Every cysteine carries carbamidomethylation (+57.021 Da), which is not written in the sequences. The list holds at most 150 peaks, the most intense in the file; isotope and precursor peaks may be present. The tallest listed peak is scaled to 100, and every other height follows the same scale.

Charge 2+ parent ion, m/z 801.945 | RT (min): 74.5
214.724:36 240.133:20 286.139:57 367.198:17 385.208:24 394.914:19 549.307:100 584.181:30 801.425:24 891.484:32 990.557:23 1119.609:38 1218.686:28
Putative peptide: EGVVVEVATK(+42.01)PAAYK - probable
Elemental formula: C73H119N17O23 | Monoisotopic mass: 1601.8665 Da | Bonds covered: 6 of 14 | Protein match: Protein capicua homolog (CIC, Q96RK0) | Location: 283-297 | Neutral mass: 1601.875 Da
Assignments: 549.307 y5, 286.139 b3, 1119.609 y10, 891.484 y8, 1218.686 y11, 385.208 b4, 990.557 y9, 240.133 internal-PAA, 367.198 b4-H2O

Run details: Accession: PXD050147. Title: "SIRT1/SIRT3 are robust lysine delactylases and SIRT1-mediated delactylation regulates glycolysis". Taxonomy: Homo sapiens. Conditions of this sample: strain: HepG2; material: cells; health: hepatoblastoma; genotype: wild type; extract: lysine acetylation peptide enrichment (pan anti-Kac). Protease: trypsin. MS2 spectra: HCD, acquired on Q Exactive HF.